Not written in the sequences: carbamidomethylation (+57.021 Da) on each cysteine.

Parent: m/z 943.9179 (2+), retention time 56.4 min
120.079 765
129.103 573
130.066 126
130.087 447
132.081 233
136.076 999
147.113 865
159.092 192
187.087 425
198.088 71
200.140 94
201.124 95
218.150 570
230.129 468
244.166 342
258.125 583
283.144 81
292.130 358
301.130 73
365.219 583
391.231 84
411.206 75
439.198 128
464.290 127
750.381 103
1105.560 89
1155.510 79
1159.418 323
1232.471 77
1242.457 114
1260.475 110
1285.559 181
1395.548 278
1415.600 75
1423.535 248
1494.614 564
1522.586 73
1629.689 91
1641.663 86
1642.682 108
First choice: AWNTEMTTSDTYVFAK with a sodium ion in place of a proton (+21.982 Da) (unlocalised), probable, 90%
From protein: Sugar ABC transporter substrate-binding protein (FUT82_05780, A0AAE6M7A2)
Fragment annotation:
120.079 → F immonium
129.103 → y1-18
130.087 → y1-17
136.076 → Y immonium
147.113 → y1
159.092 → W immonium
200.140 → y2-18
201.124 → y2-17
218.150 → y2
230.129 → a2
258.125 → b2
301.130 → WN internal
365.219 → y3
464.290 → y4
1159.418 → b10
1242.457 → b11-18
1260.475 → b11
1285.559 → y11
1395.548 → a12
1423.535 → b12
1494.614 → a13
1522.586 → b13
1629.689 → y14

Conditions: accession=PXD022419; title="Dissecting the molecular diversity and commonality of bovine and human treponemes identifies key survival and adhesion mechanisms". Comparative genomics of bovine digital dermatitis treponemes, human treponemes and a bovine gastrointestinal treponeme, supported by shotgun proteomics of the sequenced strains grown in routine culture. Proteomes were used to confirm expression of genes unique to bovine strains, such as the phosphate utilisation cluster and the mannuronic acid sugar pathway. Sample conditions: material: cell pellet. The digesting enzyme was trypsin. Spectrometer: Q Exactive.